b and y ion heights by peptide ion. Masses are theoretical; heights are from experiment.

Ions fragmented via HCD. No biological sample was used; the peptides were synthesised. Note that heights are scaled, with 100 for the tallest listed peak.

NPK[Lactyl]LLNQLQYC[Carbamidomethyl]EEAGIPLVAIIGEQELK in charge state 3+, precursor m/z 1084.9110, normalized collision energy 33
* 147.113  4 (y1)
* 212.103  1 (b2)
* 260.197  4 (y2)
* 389.239  1 (y3)
* 412.219  12 (b3)
* 440.748  4 (b7++)
* 497.290  4 (b8++)
* 517.298  6 (y4)
* 525.303  18 (b4)
* 561.319  5 (b9++)
* 638.387  15 (b5)
* 642.851  10 (b10++)
* 646.341  6 (y5)
* 655.390  3 (y12++)
* 703.362  28 (y6)
* 752.430  6 (b6)
* 816.446  26 (y7)
* 880.489  19 (b7)
* 929.530  12 (y8)
* 993.573  18 (b8)
* 1000.567  21 (y9)
* 1099.636  11 (y10)
* 1121.631  20 (b9)
* 1212.720  2 (y11)
* 1284.695  13 (b10)
* 1309.773  100 (y12)
* 1422.857  2 (y13)
* 1479.878  6 (y14)
* 1550.915  3 (y15)

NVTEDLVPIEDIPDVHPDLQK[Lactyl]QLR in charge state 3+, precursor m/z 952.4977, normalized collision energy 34
* 175.119  50 (y1)
* 214.119  32 (b2)
* 315.166  17 (b3)
* 444.209  3 (b4)
* 559.236  18 (b5)
* 603.833  9 (y9++)
* 616.378  4 (y4)
* 653.367  8 (y10++)
* 672.320  19 (b6)
* 744.436  4 (y5)
* 759.407  41 (y12++)
* 771.388  11 (b7)
* 815.949  20 (y13++)
* 857.520  29 (y6)
* 873.463  4 (y14++)
* 937.984  4 (y15++)
* 972.547  5 (y7)
* 1043.052  56 (y17++)
* 1069.600  99 (y8)
* 1092.587  10 (y18++)
* 1206.642  40 (y20++)
* 1206.659  40 (y9)
* 1305.727  17 (y10)
* 1420.754  7 (y11)
* 1517.807  100 (y12)
* 1630.891  5 (y13)
* 1745.918  4 (y14)

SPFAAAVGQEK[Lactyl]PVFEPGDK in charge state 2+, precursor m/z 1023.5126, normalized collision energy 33
* 147.113  35 (y1)
* 185.092  20 (b2)
* 262.140  10 (y2)
* 332.160  29 (b3)
* 403.198  31 (b4)
* 416.214  100 (y4)
* 474.235  27 (b5)
* 545.257  41 (y5)
* 545.272  41 (b6)
* 644.340  18 (b7)
* 692.325  21 (y6)
* 829.420  18 (b9)
* 888.446  60 (y8)
* 958.463  7 (b10)
* 1088.562  21 (y9)
* 1345.663  9 (y11)
* 1402.685  41 (y12)
* 1501.753  9 (y13)

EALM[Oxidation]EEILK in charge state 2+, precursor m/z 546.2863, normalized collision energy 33
* 147.113  74 (y1)
* 201.087  43 (b2)
* 260.197  45 (y2)
* 314.171  4 (b3)
* 373.281  25 (y3)
* 389.704  13 (y6++)
* 446.246  30 (y7++)
* 502.324  27 (y4)
* 631.366  82 (y5)
* 778.401  100 (y6)
* 891.486  27 (y7)

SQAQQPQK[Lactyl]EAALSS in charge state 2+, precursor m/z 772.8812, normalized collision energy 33
* 106.050  5 (y1)
* 193.082  47 (y2)
* 216.098  79 (b2)
* 287.135  43 (b3)
* 306.166  9 (y3)
* 415.194  43 (b4)
* 484.743  26 (b8++)
* 543.252  100 (b5)
* 549.265  23 (b9++)
* 584.783  10 (b10++)
* 768.363  17 (b7)
* 968.480  16 (b8)
* 1002.510  15 (y9)
* 1097.522  9 (b9)
* 1168.559  15 (b10)
* 1239.596  28 (b11)

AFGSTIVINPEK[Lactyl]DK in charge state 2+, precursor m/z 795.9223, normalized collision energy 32
* 147.113  60 (y1)
* 219.113  49 (b2)
* 262.140  19 (y2)
* 276.134  3 (b3)
* 462.256  11 (y3)
* 577.298  4 (b6)
* 658.359  42 (y11++)
* 676.366  3 (b7)
* 688.351  100 (y5)
* 789.451  1 (b8)
* 802.394  70 (y6)
* 903.493  4 (b9)
* 915.478  63 (y7)
* 1014.547  50 (y8)
* 1127.631  26 (y9)
* 1228.678  25 (y10)
* 1315.710  1 (y11)
* 1372.732  31 (y12)

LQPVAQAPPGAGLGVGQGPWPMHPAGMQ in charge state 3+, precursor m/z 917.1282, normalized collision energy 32
* 147.076  30 (y1)
* 242.150  57 (b2)
* 278.117  6 (y2)
* 335.138  5 (y3)
* 339.203  10 (b3)
* 386.167  14 (y7++)
* 406.175  11 (y4)
* 438.271  11 (b4)
* 503.228  46 (y5)
* 509.308  17 (b5)
* 604.771  11 (y11++)
* 637.367  10 (b6)
* 640.287  22 (y6)
* 708.404  47 (b7)
* 868.380  100 (y8)
* 902.509  4 (b9)
* 924.438  11 (y19++)
* 959.531  13 (b10)
* 1021.490  30 (y21++)
* 1030.568  3 (b11)
* 1054.460  5 (y9)
* 1057.009  1 (y22++)
* 1087.589  8 (b12)
* 1151.512  23 (y10)
* 1200.674  2 (b13)
* 1208.534  26 (y11)
* 1257.695  12 (b14)
* 1318.647  11 (y27++)
* 1393.614  24 (y13)
* 1719.809  2 (y17)

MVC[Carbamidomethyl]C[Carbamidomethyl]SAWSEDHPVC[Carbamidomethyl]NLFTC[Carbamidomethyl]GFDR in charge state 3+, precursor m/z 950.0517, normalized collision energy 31
* 175.119  100 (y1)
* 231.116  95 (b2)
* 290.146  12 (y2)
* 378.161  4 (y6++)
* 391.147  66 (b3)
* 437.214  21 (y3)
* 494.236  32 (y4)
* 638.209  5 (b5)
* 654.266  16 (y5)
* 743.334  28 (y12++)
* 755.314  51 (y6)
* 811.864  19 (y13++)
* 902.383  27 (y7)
* 977.415  62 (y16++)
* 1015.467  5 (y8)
* 1070.454  39 (y17++)
* 1105.973  54 (y18++)
* 1129.510  20 (y9)
* 1149.489  70 (y19++)
* 1229.504  85 (y20++)
* 1289.540  21 (y10)
* 1309.519  67 (y21++)
* 1388.609  3 (y11)
* 1485.661  89 (y12)
* 1622.720  8 (y13)
* 1737.747  11 (y14)

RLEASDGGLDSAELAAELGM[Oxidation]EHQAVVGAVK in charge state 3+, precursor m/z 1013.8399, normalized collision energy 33
* 147.113  16 (y1)
* 246.181  6 (y2)
* 374.240  13 (y4)
* 470.272  3 (b4)
* 473.308  13 (y5)
* 507.746  8 (b10++)
* 551.262  11 (b11++)
* 557.304  5 (b5)
* 572.377  6 (y6)
* 586.781  6 (b12++)
* 621.319  6 (y12++)
* 643.414  7 (y7)
* 651.302  20 (b13++)
* 672.331  20 (b6)
* 677.861  6 (y13++)
* 707.844  6 (b14++)
* 743.363  6 (b15++)
* 771.472  8 (y8)
* 778.881  7 (b16++)
* 786.374  13 (b8)
* 899.458  13 (b9)
* 908.531  7 (y9)
* 1014.485  100 (b10)
* 1101.517  5 (b11)
* 1172.554  10 (b12)
* 1199.053  5 (b23++)
* 1234.572  5 (b24++)
* 1241.631  10 (y12)
* 1301.597  58 (b13)
* 1354.715  5 (y13)
* 1414.681  5 (b14)
* 1483.757  6 (y14)
* 1554.794  4 (y15)
* 1556.755  8 (b16)
* 1685.798  5 (b17)

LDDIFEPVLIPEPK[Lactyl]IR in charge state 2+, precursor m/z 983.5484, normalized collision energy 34
* 175.119  6 (y1)
* 229.118  8 (b2)
* 288.203  1 (y2)
* 344.145  45 (b3)
* 457.229  6 (b4)
* 488.319  1 (y3)
* 585.372  25 (y4)
* 604.298  2 (b5)
* 617.382  1 (y10++)
* 714.414  1 (y5)
* 733.340  2 (b6)
* 811.467  65 (y6)
* 924.551  20 (y7)
* 929.461  2 (b8)
* 1037.635  15 (y8)
* 1042.546  1 (b9)
* 1136.704  5 (y9)
* 1233.757  100 (y10)
* 1362.799  15 (y11)
* 1509.868  12 (y12)

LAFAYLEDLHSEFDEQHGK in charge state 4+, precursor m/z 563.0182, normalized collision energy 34
* 147.113  11 (y1)
* 185.128  77 (b2)
* 204.134  28 (y2)
* 332.197  17 (b3)
* 341.193  55 (y3)
* 403.234  5 (b4)
* 405.179  2 (y10+++)
* 430.698  3 (y7++)
* 469.252  14 (y4)
* 495.220  16 (y8++)
* 538.736  6 (y9++)
* 561.925  2 (y14+++)
* 566.297  3 (b5)
* 598.294  27 (y5)
* 607.265  44 (y10++)
* 616.280  3 (y15+++)
* 663.807  23 (y11++)
* 695.338  4 (b12++)
* 713.321  21 (y6)
* 721.321  32 (y12++)
* 785.842  68 (y13++)
* 842.384  81 (y14++)
* 860.390  32 (y7)
* 923.916  46 (y15++)
* 959.434  30 (y16++)
* 989.432  29 (y8)
* 1076.464  100 (y9)
* 1213.523  47 (y10)
* 1326.607  8 (y11)
* 1441.634  8 (y12)
* 1570.677  4 (y13)

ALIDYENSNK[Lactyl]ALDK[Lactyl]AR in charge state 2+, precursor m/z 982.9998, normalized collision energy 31
* 175.119  58 (y1)
* 185.128  100 (b2)
* 246.156  40 (y2)
* 298.213  9 (b3)
* 413.239  33 (b4)
* 446.272  66 (y3)
* 530.293  7 (y8++)
* 561.299  75 (y4)
* 573.809  2 (y9++)
* 576.303  6 (b5)
* 674.383  29 (y5)
* 705.345  4 (b6)
* 745.420  74 (y6)
* 760.367  1 (b13++)
* 776.884  2 (y12++)
* 819.388  2 (b7)
* 834.397  4 (y13++)
* 945.536  35 (y7)
* 1020.463  9 (b9)
* 1059.579  22 (y8)
* 1146.611  42 (y9)
* 1220.579  2 (b10)
* 1260.654  37 (y10)
* 1389.697  35 (y11)
* 1404.701  1 (b12)
* 1552.760  18 (y12)
* 1667.787  27 (y13)
* 1780.871  1 (y14)
* 1790.881  1 (b15)

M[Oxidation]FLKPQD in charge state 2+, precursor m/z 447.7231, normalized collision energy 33
* 134.045  7 (y1)
* 244.129  1 (y4++)
* 262.103  8 (y2)
* 295.111  12 (b2)
* 359.156  100 (y3)
* 408.195  11 (b3)
* 487.251  25 (y4)
* 600.335  11 (y5)
* 747.404  3 (y6)